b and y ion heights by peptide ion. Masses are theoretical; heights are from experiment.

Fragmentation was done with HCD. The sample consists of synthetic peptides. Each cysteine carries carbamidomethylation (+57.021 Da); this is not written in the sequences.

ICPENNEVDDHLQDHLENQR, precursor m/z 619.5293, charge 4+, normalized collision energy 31
175.119 [4] y1
274.122 [43] b2
303.178 [1] y2
330.177 [1] y5²⁺
398.707 [6] y6²⁺
417.220 [9] y3
430.550 [2] y10³⁺
456.220 [1] y7²⁺
468.892 [3] y11³⁺
507.234 [1] y12³⁺
520.249 [3] y8²⁺
540.257 [2] y13³⁺
546.263 [15] y4
576.791 [8] y9²⁺
614.260 [1] b5
621.286 [3] y15³⁺
645.321 [26] y10²⁺
659.347 [12] y5
702.314 [4] y17³⁺
702.834 [19] y11²⁺
734.665 [100] y18³⁺
760.348 [24] y12²⁺
788.009 [5] y19³⁺
796.406 [18] y6
809.882 [21] y13²⁺
874.403 [9] y14²⁺
911.433 [10] y7
931.425 [9] y15²⁺
988.446 [26] y16²⁺
1039.492 [12] y8
1052.968 [11] y17²⁺
1152.576 [5] y9
1289.635 [2] y10
1519.688 [1] y12

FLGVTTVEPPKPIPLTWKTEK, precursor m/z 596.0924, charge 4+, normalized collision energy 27
147.113 [6] y1
261.160 [61] b2
318.181 [24] b3
377.203 [5] y3
417.250 [7] b4
501.785 [27] y8²⁺
512.305 [14] y13³⁺
518.297 [3] b5
622.024 [11] y16³⁺
655.707 [66] y17³⁺
688.729 [5] y18³⁺
690.400 [4] b13²⁺
691.377 [7] y5
707.737 [60] y19³⁺
719.427 [9] y12²⁺
745.431 [7] y20³⁺
745.752 [10] b20³⁺
767.953 [100] y13²⁺
792.425 [13] y6
832.475 [42] y14²⁺
882.009 [27] y15²⁺
905.509 [4] y7
932.533 [32] y16²⁺
983.056 [29] y17²⁺
1002.562 [20] y8
1212.699 [6] y10

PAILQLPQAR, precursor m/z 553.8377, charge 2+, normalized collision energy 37
169.097 [100] b2
175.119 [10] y1
246.156 [3] y2
282.181 [44] b3
374.215 [1] y3
395.265 [7] b4
471.267 [52] y4
505.311 [1] y9²⁺
523.324 [5] b5
584.352 [34] y5
636.408 [1] b6
712.410 [55] y6
825.494 [76] y7
938.578 [39] y8
1009.615 [29] y9